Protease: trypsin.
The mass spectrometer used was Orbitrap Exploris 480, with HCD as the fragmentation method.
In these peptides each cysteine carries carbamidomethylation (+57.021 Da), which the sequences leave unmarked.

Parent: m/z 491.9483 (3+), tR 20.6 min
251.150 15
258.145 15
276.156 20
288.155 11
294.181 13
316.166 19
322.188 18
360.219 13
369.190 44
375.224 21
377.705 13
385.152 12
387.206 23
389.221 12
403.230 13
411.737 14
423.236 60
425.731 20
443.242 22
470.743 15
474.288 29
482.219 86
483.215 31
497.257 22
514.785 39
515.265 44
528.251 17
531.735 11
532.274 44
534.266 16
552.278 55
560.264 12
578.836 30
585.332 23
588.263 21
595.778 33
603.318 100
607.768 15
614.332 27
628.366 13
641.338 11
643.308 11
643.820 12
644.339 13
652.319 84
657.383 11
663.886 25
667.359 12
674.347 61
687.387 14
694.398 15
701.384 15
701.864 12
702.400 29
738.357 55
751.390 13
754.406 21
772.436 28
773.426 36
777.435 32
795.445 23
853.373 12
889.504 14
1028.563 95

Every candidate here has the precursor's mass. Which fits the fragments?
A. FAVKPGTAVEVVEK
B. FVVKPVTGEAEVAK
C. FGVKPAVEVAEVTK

A
b and y ions with a match: 10 for A, 3 for B and 1 for C.

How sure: almost certain
Ion assignments: {"276.16": "y2", "375.22": "y3", "474.29": "y4", "702.40": "y6", "1028.56": "y10", "514.79": "y10^2+", "578.84": "y11^2+", "628.37": "y12^2+", "663.89": "y13^2+", "772.44": "b8", "258.15": "y2-H2O"}